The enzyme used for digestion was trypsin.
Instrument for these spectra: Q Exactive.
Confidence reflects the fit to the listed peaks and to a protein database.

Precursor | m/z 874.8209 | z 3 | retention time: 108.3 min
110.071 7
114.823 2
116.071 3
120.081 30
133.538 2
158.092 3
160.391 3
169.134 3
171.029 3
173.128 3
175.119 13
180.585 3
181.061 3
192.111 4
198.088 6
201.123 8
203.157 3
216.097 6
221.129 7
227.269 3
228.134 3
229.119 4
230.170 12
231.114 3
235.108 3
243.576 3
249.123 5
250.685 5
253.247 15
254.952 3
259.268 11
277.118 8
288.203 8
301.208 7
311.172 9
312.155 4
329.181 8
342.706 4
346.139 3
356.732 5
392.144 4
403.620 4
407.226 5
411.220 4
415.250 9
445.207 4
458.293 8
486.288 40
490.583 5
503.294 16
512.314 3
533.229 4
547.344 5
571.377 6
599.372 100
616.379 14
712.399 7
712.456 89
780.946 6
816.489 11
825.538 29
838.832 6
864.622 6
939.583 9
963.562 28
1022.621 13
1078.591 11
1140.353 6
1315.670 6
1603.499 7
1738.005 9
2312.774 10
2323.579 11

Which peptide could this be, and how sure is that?
1. (tmt)-ANALILNTFEDLDFSILSQIR (prob. 99%)

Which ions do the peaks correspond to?
120.08 (imm. F); 158.09 (y1-NH3); 173.13 (int(SI-CO)); 175.12 (y1); 198.09 (int(NT-H2O)); 201.12 (int(SI)); 216.10 (int(NT)); 221.13 (int(TF-CO)); 228.13 (int(LN)); 229.12 (int(DL)); 230.17 (cleaved tag); 231.11 (int(TF-H2O)); 235.11 (int(FS)); 249.12 (int(TF)); 277.12 (int(FE)); 288.20 (y2); 301.21 (b1); 311.17 (int(LNT-H2O)); 329.18 (int(LNT)); 392.14 (int(FED)); 415.25 (b2); 458.29 (a3); 486.29 (b3); 503.29 (y4); 571.38 (a4); 599.37 (b4); 616.38 (y5); 712.46 (b5); 816.49 (y7); 825.54 (b6); 939.58 (b7); 963.56 (y8); 1022.62 (b8-H2O); 1078.59 (y9)

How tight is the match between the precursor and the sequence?
The m/z calculates to 874.8162, so the error is +5.4 ppm.